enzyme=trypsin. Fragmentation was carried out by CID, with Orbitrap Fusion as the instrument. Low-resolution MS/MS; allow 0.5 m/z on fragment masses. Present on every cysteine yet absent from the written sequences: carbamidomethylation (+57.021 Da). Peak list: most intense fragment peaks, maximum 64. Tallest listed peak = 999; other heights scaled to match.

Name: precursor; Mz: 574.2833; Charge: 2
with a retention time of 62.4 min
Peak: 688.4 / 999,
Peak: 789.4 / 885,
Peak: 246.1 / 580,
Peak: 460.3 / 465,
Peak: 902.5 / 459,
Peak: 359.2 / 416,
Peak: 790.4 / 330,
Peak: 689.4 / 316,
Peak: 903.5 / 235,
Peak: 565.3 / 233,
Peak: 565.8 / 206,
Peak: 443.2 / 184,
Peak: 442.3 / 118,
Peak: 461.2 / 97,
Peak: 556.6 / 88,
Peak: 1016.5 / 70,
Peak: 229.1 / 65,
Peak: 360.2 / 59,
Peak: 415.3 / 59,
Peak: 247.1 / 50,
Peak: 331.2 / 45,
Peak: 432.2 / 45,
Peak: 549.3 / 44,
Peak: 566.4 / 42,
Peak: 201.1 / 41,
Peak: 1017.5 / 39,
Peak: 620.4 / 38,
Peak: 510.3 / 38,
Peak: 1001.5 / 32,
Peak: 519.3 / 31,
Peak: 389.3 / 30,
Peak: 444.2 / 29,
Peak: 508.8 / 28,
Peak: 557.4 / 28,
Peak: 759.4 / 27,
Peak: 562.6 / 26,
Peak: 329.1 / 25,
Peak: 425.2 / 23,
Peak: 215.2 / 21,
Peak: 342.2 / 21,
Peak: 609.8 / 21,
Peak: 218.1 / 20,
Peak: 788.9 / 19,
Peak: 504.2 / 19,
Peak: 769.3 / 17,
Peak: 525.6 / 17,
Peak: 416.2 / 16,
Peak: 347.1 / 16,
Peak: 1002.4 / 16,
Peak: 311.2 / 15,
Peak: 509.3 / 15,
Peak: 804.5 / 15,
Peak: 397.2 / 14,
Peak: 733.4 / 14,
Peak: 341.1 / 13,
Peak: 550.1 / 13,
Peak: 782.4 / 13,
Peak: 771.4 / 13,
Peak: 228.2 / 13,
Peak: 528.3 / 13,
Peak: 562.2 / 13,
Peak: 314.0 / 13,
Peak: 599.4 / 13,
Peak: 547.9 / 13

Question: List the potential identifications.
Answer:
1. MNITPSDLEK (prob. 99%)

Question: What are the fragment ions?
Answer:
y3: 389.3
y4: 504.2
y6: 688.4
y7: 789.4
y8: 902.5
y9: 1016.5
y9(2+): 508.8
b2: 246.1
b3: 359.2
b4: 460.3
b7: 759.4
b9: 1001.5
b2-NH3: 229.1
b3-NH3: 342.2
b4-H2O: 442.3
b4-NH3: 443.2
a2: 218.1
a3: 331.2
a4: 432.2
precursor-H2O(2+): 565.3
b3 13C: 360.2
b4-NH3 13C: 444.2
b4 13C: 461.2
y6 13C: 689.4
y7 13C: 790.4
y8 13C: 903.5
b9 13C: 1002.4
y9 13C: 1017.5

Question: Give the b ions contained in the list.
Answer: b2, b3, b4, b7 and b9.

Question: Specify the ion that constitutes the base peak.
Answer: m/z 688.4, ion y6, the last 6 residues (PSDLEK), charge 1+.